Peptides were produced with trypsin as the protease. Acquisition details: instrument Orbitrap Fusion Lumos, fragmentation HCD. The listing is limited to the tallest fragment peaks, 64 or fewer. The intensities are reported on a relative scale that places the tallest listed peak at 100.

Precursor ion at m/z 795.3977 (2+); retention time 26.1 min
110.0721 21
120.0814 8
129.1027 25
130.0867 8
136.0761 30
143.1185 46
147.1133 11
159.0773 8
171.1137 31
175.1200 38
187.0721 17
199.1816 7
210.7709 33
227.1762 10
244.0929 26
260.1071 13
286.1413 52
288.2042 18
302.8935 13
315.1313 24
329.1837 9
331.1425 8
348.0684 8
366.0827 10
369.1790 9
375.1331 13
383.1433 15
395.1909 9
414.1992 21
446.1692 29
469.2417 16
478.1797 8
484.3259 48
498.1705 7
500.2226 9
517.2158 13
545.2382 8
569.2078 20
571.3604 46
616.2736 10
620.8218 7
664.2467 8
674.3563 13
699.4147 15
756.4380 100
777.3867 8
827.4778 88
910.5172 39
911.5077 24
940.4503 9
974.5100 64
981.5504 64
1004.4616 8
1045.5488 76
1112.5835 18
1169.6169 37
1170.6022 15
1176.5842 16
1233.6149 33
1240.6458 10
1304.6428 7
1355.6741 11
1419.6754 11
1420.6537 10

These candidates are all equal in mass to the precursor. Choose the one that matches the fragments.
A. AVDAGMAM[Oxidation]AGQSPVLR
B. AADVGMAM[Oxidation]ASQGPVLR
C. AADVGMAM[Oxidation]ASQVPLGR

Option A: AVDAGMAM[Oxidation]AGQSPVLR. The matched b and y ions number 18 for A, 12 for B and 10 for C.

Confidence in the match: 99%
Ions assigned: 175.12 [y(1)] | 288.20 [y(2)] | 484.33 [y(4)] | 571.36 [y(5)] | 699.41 [y(6)] | 756.44 [y(7)] | 827.48 [y(8)] | 974.51 [y(9)] | 1045.55 [y(10)] | 1176.58 [y(11)] | 1233.61 [y(12)] | 1304.64 [y(13)] | 1419.68 [y(14)] | 171.11 [b(2)] | 286.14 [b(3)] | 414.20 [b(5)] | 545.24 [b(6)] | 616.27 [b(7)] | 910.52 [y(9)-CH4SO] | 981.55 [y(10)-CH4SO] | 1112.58 [y(11)-CH4SO] | 1169.62 [y(12)-CH4SO] | 1240.65 [y(13)-CH4SO] | 1355.67 [y(14)-CH4SO] | 143.12 [a(2)] | 159.08 [DA-CO internal] | 187.07 [DA internal] | 244.09 [DAG internal] | 260.11 [AGM internal] | 331.14 [AGMA internal] | 375.13 [DAGM internal]